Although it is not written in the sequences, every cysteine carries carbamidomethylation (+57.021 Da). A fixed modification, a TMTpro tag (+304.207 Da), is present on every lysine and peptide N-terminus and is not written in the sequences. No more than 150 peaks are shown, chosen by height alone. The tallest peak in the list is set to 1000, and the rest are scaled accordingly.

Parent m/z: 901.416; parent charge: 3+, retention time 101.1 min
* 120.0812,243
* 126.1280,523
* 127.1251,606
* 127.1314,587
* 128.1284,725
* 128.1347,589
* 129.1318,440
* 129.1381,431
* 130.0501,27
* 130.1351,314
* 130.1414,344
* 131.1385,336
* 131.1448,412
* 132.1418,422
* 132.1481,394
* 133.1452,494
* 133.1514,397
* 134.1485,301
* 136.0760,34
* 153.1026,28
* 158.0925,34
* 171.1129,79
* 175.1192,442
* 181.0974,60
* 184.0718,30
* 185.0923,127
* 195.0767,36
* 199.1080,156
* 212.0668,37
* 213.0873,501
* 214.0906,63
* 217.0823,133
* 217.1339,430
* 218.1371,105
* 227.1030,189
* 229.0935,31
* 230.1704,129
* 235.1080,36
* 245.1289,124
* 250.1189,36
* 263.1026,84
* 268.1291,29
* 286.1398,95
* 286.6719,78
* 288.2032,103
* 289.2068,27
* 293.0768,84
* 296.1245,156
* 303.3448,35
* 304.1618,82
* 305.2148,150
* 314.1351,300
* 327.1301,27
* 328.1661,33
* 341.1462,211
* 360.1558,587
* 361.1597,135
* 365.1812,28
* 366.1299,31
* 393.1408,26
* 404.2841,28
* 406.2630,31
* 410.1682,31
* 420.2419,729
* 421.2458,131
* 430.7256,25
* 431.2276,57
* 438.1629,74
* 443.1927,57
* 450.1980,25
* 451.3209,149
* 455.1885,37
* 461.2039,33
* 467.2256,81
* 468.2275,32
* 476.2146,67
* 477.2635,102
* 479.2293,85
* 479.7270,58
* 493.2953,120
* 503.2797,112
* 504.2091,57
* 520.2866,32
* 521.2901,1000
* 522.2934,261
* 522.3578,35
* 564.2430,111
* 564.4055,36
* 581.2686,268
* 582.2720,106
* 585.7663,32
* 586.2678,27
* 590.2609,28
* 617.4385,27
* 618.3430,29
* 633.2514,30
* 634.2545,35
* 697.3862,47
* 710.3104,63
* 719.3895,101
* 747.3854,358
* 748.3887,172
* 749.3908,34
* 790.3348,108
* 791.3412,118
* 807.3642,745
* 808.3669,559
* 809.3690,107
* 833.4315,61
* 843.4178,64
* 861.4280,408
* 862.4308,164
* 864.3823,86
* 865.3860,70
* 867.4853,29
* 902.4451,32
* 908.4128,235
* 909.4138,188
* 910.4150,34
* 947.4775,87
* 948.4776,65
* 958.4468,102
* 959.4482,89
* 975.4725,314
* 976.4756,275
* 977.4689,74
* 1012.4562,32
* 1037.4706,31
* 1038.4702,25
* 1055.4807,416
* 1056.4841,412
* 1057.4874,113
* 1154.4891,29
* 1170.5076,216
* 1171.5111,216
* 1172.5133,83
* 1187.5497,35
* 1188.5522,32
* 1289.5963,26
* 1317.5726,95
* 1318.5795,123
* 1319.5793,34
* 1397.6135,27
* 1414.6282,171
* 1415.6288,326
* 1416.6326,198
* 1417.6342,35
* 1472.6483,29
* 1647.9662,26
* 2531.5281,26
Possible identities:
1) DTPENNPDTPFDFTPENYER (confidence 99%)
Modified residues: only the fixed ones; Molecular formula: C112[13C]7H169N27[15N]2O43; Calculated mass: 2701.2105 Da; Intensity explained: 88%; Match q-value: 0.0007; Source protein: NADH dehydrogenase [ubiquinone] flavoprotein 2, mitochondrial (Ndufv2, P19234); Precursor neutral mass: 2701.226 Da; Order not shown by the fragments: P7-D8
Identified fragments:
y1 175.12
y2 304.16
y3 467.23
y4 581.27
y5 710.31
y6 807.36
y7 908.41
y8 1055.48
y9 1170.51
y10 1317.57
y11 1414.63
y14++ 864.38
b1 420.24
b2 521.29
b3 618.34
b4 747.39
b5 861.43
b6 975.47
b8 1187.55
y1-NH3 158.09
y3-NH3 450.20
y4-NH3 564.24
y6-NH3 790.33
y8-H2O 1037.47
y11-NH3 1397.61
b2-H2O 503.28
b5-H2O 843.42
b6-NH3 958.45
a2 493.30
a4 719.39
a5 833.43
a6 947.48
int(TP-CO) 171.11
int(TP-H2O) 181.10
int(PD-CO) 185.09
int(TP) 199.11
int(PD) 213.09
int(DT) 217.08
int(PF-CO) 217.13
int(PE) 227.10
int(NN) 229.09
int(FD-CO) 235.11
int(PF) 245.13
int(FD) 263.10
int(PDT-H2O) 296.12
int(PDT) 314.14
int(NPD) 327.13
int(PEN) 341.15
int(PFD) 360.16
int(FDF) 410.17
int(PENN) 455.19
int(DTPF) 461.20
int(PENY) 504.21
int(PENYE) 633.25
Imm-F 120.08
Imm-Y 136.08
intact tag 305.21
reporter 126.13
reporter 127.13
reporter 127.13
reporter 128.13
reporter 128.13
reporter 129.13
reporter 129.14
reporter 130.14
reporter 130.14
reporter 131.14
reporter 131.14
reporter 132.14
reporter 132.15
reporter 133.15
reporter 133.15
reporter 134.15
int(PD) 13C 214.09
int(PF-CO) 13C 218.14
int(PFD) 13C 361.16
b1 13C 421.25
y3 13C 468.23
b2 13C 522.29
y4 13C 582.27
b4 13C 748.39
b4 13C2 749.39
y6 13C 808.37
y6 13C2 809.37
b5 13C 862.43
y7 13C 909.41
y7 13C2 910.42
a6 13C 948.48
b6-NH3 13C 959.45
b6 13C 976.48
y8-H2O 13C 1038.47
y8 13C 1056.48
y8 13C2 1057.49
y9 13C 1171.51
y9 13C2 1172.51
b8 13C 1188.55
y10 13C 1318.58
y10 13C2 1319.58

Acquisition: Species: Rattus norvegicus. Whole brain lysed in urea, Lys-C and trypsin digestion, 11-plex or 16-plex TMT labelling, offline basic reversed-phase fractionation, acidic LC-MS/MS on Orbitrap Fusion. Digestion was done with trypsin. Fragment spectra were generated by HCD and measured on Orbitrap Fusion.